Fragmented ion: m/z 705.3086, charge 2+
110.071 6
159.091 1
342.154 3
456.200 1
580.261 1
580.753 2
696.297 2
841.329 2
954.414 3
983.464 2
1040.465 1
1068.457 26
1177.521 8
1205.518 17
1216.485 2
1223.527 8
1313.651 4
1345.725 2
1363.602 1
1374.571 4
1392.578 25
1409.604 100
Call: [Gln->pyro-Glu]-QEADREELNHW [confident]
Mods: cyclisation to pyroglutamate on the N-terminus
Formula: C60H84N18O22
Calculated mass: 1408.6008 Da
Share of listed intensity explained: 78%
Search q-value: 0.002
From protein: Protein CBFA2T3 (CBFA2T3, O75081)
Position in protein: 424-434
Assigned peaks:
110.071 6 Imm-H
159.091 1 Imm-W
342.154 3 y2
456.200 1 y3
580.261 1 n/a
580.753 2 n/a
696.297 2 precursor-H2O^2
841.329 2 b7
954.414 3 b8
983.464 2 y7
1040.465 1 a9
1068.457 26 b9
1177.521 8 a10
1205.518 17 b10
1216.485 2 n/a
1223.527 8 n/a
1313.651 4 n/a
1345.725 2 n/a
1363.602 1 n/a
1374.571 4 n/a
1392.578 25 n/a
1409.604 100 precursor

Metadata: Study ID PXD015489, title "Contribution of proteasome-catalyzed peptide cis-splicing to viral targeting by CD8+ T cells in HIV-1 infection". The origin of the sample is Homo sapiens. Sample conditions: strain: C8166; material: T cell line cells; treatment: HIV-1 IIIB infection; extract: HLA class I-bound peptides (W6/32 immunoprecipitation). Enzyme: none (no digestion step). Recorded on Orbitrap Fusion Lumos.